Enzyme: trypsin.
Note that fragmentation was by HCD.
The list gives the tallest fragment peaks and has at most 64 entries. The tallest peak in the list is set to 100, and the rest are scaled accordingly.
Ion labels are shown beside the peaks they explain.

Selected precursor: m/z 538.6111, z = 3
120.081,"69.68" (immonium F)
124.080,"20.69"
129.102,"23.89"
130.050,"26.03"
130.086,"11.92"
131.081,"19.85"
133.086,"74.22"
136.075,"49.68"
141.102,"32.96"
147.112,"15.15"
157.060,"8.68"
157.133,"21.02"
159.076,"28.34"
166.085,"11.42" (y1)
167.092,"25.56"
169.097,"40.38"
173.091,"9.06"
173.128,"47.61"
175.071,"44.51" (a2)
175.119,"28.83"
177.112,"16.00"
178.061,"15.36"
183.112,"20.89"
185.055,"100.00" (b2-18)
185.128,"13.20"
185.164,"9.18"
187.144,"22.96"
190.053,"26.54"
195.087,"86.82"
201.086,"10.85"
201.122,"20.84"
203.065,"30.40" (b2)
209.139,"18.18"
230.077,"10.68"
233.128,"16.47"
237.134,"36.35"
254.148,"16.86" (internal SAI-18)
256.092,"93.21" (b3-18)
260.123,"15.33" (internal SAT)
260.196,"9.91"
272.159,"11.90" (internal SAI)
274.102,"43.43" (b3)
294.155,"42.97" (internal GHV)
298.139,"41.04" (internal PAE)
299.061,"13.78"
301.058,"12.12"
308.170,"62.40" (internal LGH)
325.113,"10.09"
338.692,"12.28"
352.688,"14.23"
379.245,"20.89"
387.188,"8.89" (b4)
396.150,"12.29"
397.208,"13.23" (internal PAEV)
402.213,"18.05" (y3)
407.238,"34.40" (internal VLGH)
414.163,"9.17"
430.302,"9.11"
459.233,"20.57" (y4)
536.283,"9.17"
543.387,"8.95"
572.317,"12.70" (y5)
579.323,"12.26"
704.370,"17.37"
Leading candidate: DSAISATPAEVLGHVF
Est. probability: 90%
Formula: C72H112N18O24
Monoisotopic mass: 1612.8097 Da
Share of listed intensity explained: 41%
Bond coverage: 7 of 15
Measured neutral mass: 1612.811 Da